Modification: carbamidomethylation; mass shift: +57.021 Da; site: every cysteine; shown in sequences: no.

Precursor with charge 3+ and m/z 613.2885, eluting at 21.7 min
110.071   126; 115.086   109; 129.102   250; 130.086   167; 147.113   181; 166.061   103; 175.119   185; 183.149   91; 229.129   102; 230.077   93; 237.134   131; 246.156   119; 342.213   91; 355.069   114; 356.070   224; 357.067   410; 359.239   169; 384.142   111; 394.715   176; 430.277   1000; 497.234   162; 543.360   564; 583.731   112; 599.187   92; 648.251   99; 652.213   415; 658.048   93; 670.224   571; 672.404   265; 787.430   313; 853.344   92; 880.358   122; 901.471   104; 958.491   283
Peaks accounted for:
110.071	immonium H
175.119	y1
229.129	y2-NH3
230.077	internal ND
246.156	y2
342.213	y3-NH3
359.239	y3
384.142	b7++
430.277	y4
497.234	internal PLGND
543.360	y5
583.731	b11++
599.187	b5
648.251	b12++
652.213	b6-H2O
670.224	b6
672.404	y6
787.430	y7
880.358	b8
901.471	y8
958.491	y9
Sequence: EDCHGAPLGNDEIALAR (prob. 99%)
Molecular formula: C75H120N24O28S
Explained intensity: 70%
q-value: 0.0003
Stretches of unproven order: E1-G5

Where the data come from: Experimental condition: material: biological traces on historical clothing; extract: SDS-PAGE single band, trypsin digest. Peptides were generated by digestion with trypsin. Acquisition instrument: Orbitrap Astral.